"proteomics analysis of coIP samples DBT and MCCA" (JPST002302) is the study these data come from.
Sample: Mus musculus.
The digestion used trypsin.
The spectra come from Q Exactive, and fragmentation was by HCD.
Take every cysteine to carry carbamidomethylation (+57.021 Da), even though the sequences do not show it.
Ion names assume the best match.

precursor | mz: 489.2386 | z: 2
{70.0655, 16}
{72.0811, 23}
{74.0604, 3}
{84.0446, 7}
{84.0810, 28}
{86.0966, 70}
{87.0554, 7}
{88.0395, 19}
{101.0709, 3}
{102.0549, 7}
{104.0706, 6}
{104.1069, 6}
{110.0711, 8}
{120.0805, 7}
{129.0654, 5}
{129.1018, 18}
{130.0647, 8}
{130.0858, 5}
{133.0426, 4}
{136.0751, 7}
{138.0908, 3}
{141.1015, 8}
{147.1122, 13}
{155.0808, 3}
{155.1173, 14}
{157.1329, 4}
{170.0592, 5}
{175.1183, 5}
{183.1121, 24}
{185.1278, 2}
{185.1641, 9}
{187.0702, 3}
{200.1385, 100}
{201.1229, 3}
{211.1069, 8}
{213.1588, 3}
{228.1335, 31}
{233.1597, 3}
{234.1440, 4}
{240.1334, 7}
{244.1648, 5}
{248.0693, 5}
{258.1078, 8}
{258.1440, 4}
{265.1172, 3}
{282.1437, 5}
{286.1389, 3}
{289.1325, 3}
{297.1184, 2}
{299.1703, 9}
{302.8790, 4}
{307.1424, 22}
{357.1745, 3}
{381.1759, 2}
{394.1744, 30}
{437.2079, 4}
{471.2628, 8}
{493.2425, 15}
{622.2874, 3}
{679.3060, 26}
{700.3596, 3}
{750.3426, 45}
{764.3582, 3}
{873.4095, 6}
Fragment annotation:
mz,ion
147.1122,y(1) +K
307.1424,y(2) +C
394.1744,y(3) +S
493.2425,y(4) +V
622.2874,y(5) +E
679.3060,y(6) +G
750.3426,y(7) +A
228.1335,b(2) +NL
299.1703,b(3) +A
129.1018,y(1)-18
130.0858,y(1)-17
289.1325,y(2)-18
211.1069,b(2)-17
282.1437,b(3)-17
87.0554,a(1)
200.1385,a(2)
101.0709,AG-28 internal
129.0654,AG internal
157.1329,LA-28 internal
185.1278,LA internal
187.0702,GE internal
248.0693,SC internal
258.1078,AGE internal
286.1389,GEV internal
357.1745,AGEV internal
72.0811,immonium V
84.0446,immonium E-18
84.0810,immonium K-17
86.0966,immonium L/I
102.0549,immonium E
133.0426,immonium C(cam)
Peptide matches:
  NLAGEVSCK	99%
Modifications: only the fixed ones | Molecular formula: C39H68N12O15S | Error: -2.2 ppm | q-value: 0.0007 | Taxon: Mus musculus | Observed mass: 976.463 Da